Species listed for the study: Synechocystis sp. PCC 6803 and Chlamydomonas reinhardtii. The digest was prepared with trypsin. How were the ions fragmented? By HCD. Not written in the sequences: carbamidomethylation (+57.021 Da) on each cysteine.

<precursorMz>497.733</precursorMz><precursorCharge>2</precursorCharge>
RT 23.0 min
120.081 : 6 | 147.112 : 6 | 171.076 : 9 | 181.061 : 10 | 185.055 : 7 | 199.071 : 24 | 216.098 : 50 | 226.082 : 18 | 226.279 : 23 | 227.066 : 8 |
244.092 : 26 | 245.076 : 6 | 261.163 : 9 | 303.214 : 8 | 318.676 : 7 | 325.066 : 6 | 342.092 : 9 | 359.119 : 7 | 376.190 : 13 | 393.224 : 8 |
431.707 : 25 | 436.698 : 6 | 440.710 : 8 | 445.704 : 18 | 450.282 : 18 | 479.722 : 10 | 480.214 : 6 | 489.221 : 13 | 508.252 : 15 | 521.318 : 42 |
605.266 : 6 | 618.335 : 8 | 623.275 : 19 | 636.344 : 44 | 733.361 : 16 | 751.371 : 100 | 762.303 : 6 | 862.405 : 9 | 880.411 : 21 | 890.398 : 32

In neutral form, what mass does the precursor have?
M = (m/z − 1.00728) × 2 = 993.451 Da.

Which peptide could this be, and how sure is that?
NEDDAFRK
Match probability: 0.99

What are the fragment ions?
y(6) 751.371, a(2) 216.098, y(5) 636.344, y(4) 521.318, b(2) 244.092, y(7)-H2O++ 431.707, y(7) 880.411, b(2)-H2O 226.082, y(3) 450.282, y(6)-H2O 733.361, y(6)++ 376.190, precursor-NH3++ 489.221, y(7)-H2O 862.405, b(3)-NH3 342.092, y(4)++ 261.163, y(5)-H2O 618.335, y(7)++ 440.710, b(2)-NH3 227.066, y(2) 303.214, y(5)++ 318.676, b(3) 359.119, immonium F 120.081, y(1) 147.112, int. ED 245.076